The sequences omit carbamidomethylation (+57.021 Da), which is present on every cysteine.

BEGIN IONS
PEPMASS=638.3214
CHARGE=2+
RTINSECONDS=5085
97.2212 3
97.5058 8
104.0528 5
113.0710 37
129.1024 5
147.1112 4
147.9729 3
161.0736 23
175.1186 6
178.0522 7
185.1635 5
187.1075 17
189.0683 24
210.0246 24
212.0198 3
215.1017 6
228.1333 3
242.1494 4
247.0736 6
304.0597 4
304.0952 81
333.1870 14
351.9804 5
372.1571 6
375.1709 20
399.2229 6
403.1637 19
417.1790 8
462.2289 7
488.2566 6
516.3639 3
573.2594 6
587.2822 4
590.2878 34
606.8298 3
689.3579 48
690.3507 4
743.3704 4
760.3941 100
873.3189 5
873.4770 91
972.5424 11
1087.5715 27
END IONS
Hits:
- GMDVLAVQEGTR (prob. 0.99)
Modifications: none | Formula: C52H90N16O19S | Bond coverage: 9 of 11 | Peptide ends: one end was not made by the enzyme
Fragment matches: {"175.12": "y1", "333.19": "y3", "462.23": "y4", "590.29": "y5", "689.36": "y6", "760.39": "y7", "873.48": "y8", "972.54": "y9", "1087.57": "y10", "189.07": "b2", "304.10": "b3", "403.16": "b4", "587.28": "b6", "573.26": "y5-NH3", "743.37": "y7-NH3", "161.07": "a2", "375.17": "a4", "187.11": "DV-CO internal", "215.10": "DV internal", "228.13": "VQ internal", "247.07": "MD internal", "399.22": "DVLA internal", "104.05": "Imm-M"}

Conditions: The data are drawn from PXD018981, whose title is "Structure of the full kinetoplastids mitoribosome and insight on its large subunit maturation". The study's record names Leishmania tarentolae and Trypanosoma cruzi cruzi. Enzymatic digestion was performed using trypsin. Spectrometer: Q Exactive.